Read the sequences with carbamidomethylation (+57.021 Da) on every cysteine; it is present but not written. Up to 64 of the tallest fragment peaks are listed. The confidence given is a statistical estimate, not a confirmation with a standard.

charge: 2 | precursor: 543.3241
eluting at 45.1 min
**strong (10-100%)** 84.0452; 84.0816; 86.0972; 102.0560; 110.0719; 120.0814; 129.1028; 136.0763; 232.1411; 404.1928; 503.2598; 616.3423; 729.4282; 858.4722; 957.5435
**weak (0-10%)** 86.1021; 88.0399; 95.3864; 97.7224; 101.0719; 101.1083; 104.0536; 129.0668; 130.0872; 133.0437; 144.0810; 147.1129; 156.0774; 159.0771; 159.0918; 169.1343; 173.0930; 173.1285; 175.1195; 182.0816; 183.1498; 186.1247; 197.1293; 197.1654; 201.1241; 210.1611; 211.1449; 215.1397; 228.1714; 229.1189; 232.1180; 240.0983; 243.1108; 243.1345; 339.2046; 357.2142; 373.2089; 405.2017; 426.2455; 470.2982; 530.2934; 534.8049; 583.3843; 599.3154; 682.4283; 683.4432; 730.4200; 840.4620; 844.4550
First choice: KVELIVGDGR (confidence 0.99)
Molecular formula: C47H84N14O15 | Precursor error: +8.8 ppm | Share of listed intensity explained: 55% | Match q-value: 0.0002 | From protein: Protein-L-isoaspartate(D-aspartate) O-methyltransferase (NEMVEDRAFT_v1g203274, A7RWP0) | Residues: 135-144
Explained peaks:
mz,ion
175.1195,y(1) +R
232.1411,y(2) +G
404.1928,y(4) +GD
503.2598,y(5) +V
616.3423,y(6) +I
729.4282,y(7) +L
858.4722,y(8) +E
957.5435,y(9) +V
228.1714,b(2) +KV
357.2142,b(3) +E
470.2982,b(4) +L
583.3843,b(5) +I
599.3154,y(6)-NH3
840.4620,y(8)-H2O
210.1611,b(2)-H2O
211.1449,b(2)-NH3
339.2046,b(3)-H2O
101.1083,a(1)
534.8049,parent-NH3++
84.0452,immonium E-H2O
84.0816,immonium K-NH3
86.0972,immonium L/I
88.0399,immonium D
102.0560,immonium E

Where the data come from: Taxon: Nematostella vectensis. The sample: material: whole polyps (3 females pooled); strain: North Carolina population; treatment: control (20 °C, normal conditions). The protease here was trypsin. MS instrument: Q Exactive | fragmentation: HCD.